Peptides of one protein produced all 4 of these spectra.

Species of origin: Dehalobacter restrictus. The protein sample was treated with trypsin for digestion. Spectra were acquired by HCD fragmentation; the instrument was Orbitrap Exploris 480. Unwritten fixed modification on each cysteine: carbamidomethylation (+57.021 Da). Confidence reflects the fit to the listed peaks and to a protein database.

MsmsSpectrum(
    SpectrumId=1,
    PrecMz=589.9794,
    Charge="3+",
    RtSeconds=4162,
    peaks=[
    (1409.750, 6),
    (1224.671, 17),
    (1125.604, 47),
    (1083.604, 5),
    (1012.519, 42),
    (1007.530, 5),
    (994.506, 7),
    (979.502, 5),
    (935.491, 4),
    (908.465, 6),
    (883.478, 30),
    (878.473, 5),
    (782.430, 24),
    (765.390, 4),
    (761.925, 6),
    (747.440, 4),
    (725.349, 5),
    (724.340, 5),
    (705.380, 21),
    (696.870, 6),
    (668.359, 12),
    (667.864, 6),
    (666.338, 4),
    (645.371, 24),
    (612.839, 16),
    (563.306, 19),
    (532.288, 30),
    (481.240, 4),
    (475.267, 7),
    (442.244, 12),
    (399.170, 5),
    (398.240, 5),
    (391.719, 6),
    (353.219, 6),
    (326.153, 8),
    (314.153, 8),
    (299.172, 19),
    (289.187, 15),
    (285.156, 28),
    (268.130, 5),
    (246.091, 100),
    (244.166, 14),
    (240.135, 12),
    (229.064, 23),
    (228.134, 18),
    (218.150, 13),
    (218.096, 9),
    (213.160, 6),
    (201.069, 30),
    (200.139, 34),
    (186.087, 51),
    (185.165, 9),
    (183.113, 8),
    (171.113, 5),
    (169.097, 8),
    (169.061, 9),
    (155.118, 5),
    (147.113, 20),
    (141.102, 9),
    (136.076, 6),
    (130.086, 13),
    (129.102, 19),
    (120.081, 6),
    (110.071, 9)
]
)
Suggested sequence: MNIGQVLETHLGWAAK, probability 99%
Assigned peaks:
147.113 y1
218.150 y2
289.187 y3
475.267 y4
532.288 y5
645.371 y6
782.430 y7
391.719 y7^2
883.478 y8
442.244 y8^2
1012.519 y9
1125.604 y10
563.306 y10^2
1224.671 y11
612.839 y11^2
1409.750 y13
705.380 y13^2
761.925 y14^2
246.091 b2
129.102 y1-H2O
130.086 y1-NH3
200.139 y2-H2O
994.506 y9-H2O
667.864 y12-H2O^2
668.359 y12-NH3^2
696.870 y13-NH3^2
229.064 b2-NH3
399.170 b4-NH3
218.096 a2
171.113 internal-IG
185.165 internal-VL-CO
186.087 internal-GQ
213.160 internal-VL
228.134 internal-NI
285.156 internal-NIG
299.172 internal-IGQ
398.240 internal-IGQV
481.240 internal-LETH
110.071 immonium H

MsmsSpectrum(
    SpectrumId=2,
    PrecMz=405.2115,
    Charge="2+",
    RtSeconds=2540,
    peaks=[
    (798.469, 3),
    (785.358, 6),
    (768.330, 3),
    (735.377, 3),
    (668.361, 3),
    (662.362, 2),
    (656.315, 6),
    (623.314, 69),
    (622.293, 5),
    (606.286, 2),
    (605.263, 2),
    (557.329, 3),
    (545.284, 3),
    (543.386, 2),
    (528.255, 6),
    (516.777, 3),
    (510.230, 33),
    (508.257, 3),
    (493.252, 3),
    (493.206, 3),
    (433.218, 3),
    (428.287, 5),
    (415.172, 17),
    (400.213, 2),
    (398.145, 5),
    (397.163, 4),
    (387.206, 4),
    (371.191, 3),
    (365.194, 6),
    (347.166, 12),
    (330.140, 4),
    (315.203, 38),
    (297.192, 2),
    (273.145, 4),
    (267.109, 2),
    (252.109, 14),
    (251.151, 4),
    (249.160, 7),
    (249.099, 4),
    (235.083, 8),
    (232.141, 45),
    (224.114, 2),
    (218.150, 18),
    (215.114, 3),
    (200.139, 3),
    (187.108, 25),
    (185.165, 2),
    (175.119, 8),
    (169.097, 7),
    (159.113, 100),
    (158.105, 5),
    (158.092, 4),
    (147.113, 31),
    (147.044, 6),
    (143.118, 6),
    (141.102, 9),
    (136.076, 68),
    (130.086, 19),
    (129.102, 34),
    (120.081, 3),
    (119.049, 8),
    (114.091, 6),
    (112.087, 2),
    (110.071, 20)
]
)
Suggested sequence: SVLYDGR, probability 99%
Assigned peaks:
175.119 y1
232.141 y2
347.166 y3
510.230 y4
623.314 y5
187.108 b2
158.092 y1-NH3
215.114 y2-NH3
330.140 y3-NH3
493.206 y4-NH3
606.286 y5-NH3
169.097 b2-H2O
159.113 a2
112.087 immonium R-NH3
136.076 immonium Y

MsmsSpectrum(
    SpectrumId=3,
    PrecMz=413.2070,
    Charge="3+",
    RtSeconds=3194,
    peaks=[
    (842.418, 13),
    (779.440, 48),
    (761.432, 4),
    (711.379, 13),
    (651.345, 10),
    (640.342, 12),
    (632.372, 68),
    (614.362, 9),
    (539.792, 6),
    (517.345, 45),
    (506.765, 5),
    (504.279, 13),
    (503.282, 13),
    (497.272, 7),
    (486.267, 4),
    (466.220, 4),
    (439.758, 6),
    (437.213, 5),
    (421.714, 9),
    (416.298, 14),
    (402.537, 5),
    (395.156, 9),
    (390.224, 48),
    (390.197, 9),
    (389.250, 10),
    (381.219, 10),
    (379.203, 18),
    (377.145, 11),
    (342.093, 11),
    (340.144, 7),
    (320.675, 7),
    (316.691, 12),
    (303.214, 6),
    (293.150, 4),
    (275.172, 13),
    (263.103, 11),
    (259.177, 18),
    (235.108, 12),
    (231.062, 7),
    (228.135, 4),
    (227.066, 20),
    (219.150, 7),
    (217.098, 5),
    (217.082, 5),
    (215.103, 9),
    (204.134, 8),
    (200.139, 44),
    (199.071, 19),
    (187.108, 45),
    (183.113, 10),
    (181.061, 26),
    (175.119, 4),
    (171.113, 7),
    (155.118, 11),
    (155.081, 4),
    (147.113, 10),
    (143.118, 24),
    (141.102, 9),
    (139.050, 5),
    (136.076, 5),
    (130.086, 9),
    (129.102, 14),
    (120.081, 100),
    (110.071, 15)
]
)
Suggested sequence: EDDVFDTLRK, probability 99%
Assigned peaks:
147.113 y1
303.214 y2
416.298 y3
517.345 y4
259.177 y4^2
632.372 y5
316.691 y5^2
779.440 y6
390.224 y6^2
439.758 y7^2
497.272 y8^2
129.102 y1-H2O
130.086 y1-NH3
200.139 y3-NH3^2
614.362 y5-H2O
761.432 y6-H2O
381.219 y6-H2O^2
227.066 b2-H2O
342.093 b3-H2O
217.082 a2
187.108 internal-DV-CO
215.103 internal-DV
231.062 internal-DD
235.108 internal-FD-CO
263.103 internal-FD
486.267 internal-DTLR
120.081 immonium F
Probable second peptide in the scan: NIGIMAHIDAGK (3+, m/z 413.89): y2 204.134, b2 228.135, y3 275.172, y4 390.197, y5 503.282, y6 640.342, y7 711.379, y8 842.418

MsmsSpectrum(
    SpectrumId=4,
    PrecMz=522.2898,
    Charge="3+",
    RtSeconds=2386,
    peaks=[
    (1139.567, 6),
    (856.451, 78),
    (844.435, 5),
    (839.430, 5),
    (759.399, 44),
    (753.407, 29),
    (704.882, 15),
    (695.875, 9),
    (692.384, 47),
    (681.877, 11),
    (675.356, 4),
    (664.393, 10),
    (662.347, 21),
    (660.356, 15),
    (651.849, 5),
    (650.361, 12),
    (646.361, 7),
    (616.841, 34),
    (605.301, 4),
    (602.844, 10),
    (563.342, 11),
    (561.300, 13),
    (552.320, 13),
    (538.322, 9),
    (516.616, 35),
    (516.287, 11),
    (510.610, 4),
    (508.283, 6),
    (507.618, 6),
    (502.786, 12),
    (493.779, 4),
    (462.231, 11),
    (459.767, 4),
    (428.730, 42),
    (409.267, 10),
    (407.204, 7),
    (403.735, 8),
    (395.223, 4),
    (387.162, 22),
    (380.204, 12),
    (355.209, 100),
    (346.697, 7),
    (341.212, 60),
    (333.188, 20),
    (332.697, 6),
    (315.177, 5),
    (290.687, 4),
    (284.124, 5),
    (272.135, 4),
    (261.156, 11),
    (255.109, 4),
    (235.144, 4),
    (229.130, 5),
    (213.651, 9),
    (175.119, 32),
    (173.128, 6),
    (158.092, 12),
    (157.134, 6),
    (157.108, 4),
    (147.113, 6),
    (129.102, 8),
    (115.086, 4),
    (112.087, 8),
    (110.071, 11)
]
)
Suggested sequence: RLRPGEPPTVESAR, probability 99%
Assigned peaks:
175.119 y1
333.188 y3
462.231 y4
561.300 y5
662.347 y6
759.399 y7
380.204 y7^2
856.451 y8
428.730 y8^2
1139.567 y11
704.882 y13^2
213.651 b3^2
290.687 b5^2
355.209 b6^2
403.735 b7^2
502.786 b9^2
552.320 b10^2
616.841 b11^2
660.356 b12^2
695.875 b13^2
157.108 y1-H2O
158.092 y1-NH3
229.130 y2-NH3
315.177 y3-H2O
839.430 y8-NH3
409.267 b3-NH3
563.342 b5-NH3
692.384 b6-NH3
346.697 b6-NH3^2
395.223 b7-NH3^2
493.779 b9-H2O^2
651.849 b12-NH3^2
516.287 precursor-H2O^3
516.616 precursor-NH3^3
284.124 internal-PGE
112.087 immonium R-NH3

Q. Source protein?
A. DNA-directed RNA polymerase subunit beta (rpoB, A0A857DHC9).

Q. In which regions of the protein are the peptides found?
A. RLRPGEPPTVESAR (237-250), MNIGQVLETHLGWAAK (868-883), EDDVFDTLRK (899-908), SVLYDGR (917-923).

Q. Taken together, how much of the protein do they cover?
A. Of 1146 residues, they cover 47 (4%).